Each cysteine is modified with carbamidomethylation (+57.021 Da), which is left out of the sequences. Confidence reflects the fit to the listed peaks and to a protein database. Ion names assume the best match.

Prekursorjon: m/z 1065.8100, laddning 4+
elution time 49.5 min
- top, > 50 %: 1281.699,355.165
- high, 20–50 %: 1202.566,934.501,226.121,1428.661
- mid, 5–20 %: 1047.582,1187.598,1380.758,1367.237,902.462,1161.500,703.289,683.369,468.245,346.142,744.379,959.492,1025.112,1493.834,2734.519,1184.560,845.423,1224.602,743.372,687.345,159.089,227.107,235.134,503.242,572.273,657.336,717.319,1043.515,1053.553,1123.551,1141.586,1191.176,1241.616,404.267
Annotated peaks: 404.267 [y3], 468.245 [internal PQEL], 683.369 [b8], 934.501 [y9], 959.492 [b10], 1047.582 [y10], 1184.560 [b12-H2O], 1202.566 [b12], 1281.699 [y12], 1367.237 [y25(2+)], 1380.758 [y13], 1428.661 [b14], 1493.834 [y14]
Likeliest peptide: LGGAGLDVFENEPEVPQELFALENVVLVPHIGSGTVETRK
Estimated probability: 90%
Next best: none found
Theoretical neutral mass: 4259.2114 Da
Precursor error: -0.1 ppm
Bond coverage: 11 of 39
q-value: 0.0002
Source protein: glyoxylate reductase (NADP(+)) (E5676_scaffold347G002200, A0A5D3BWD3)
Residues: 250-289
Species: Cucumis melo
Residues whose order the peaks leave open: L1-V8, F9-E10, N11-E12, P13-E14, P16-V26, P29-H30, G32-E37, T38-K40

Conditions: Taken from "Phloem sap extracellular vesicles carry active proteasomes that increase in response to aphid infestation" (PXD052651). The sample comes from Cucumis melo var. momordica. Digestion protease: trypsin. These spectra were measured on TripleTOF 5600.